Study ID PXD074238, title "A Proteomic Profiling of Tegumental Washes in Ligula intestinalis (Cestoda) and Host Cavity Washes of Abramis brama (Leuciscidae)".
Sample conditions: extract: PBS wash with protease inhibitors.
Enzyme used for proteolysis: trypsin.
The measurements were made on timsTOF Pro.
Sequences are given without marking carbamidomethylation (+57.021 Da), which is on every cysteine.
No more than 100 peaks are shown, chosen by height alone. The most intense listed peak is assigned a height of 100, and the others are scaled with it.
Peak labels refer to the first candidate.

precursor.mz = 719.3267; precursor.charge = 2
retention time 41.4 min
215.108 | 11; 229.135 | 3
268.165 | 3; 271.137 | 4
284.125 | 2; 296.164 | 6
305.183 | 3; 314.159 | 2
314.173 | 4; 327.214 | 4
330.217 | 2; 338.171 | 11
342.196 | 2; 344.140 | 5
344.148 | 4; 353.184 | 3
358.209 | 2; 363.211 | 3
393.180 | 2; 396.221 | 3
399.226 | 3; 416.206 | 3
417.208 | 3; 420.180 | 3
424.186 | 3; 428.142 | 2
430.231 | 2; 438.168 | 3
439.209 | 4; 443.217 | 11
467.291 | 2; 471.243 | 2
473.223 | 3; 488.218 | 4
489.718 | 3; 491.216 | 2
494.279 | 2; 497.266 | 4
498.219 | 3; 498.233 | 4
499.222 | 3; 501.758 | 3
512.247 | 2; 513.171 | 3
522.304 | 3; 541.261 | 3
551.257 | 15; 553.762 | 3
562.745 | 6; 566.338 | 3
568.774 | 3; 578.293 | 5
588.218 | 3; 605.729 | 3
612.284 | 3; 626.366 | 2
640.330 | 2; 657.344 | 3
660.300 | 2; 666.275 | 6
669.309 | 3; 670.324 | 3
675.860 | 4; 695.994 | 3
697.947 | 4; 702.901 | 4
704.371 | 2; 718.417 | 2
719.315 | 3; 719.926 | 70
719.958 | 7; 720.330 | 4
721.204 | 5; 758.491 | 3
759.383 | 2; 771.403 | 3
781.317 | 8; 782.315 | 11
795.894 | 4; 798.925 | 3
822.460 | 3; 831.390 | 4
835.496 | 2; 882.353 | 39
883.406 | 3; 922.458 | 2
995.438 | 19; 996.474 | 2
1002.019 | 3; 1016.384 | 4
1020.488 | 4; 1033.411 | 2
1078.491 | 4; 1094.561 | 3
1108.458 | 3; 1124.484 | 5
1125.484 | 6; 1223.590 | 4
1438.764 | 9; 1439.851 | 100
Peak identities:
551.257,y4
666.275,y5 +D
781.317,y6 +D
882.353,y7 +T
995.438,y8 +L
498.219,y8++
1124.484,y9 +E
562.745,y9++
612.284,y10++ +V
314.173,b3 +DVV
443.217,b4 +E
657.344,b6 +LT
420.180,y3-NH3
489.718,y8-NH3++
296.164,b3-H2O
1125.484,y9 isotope
Candidates:
#1 DVVELTDDNFDR - firm, 99%
Modifications: none
Calculated mass: 1436.6420 Da
Matched intensity: 24%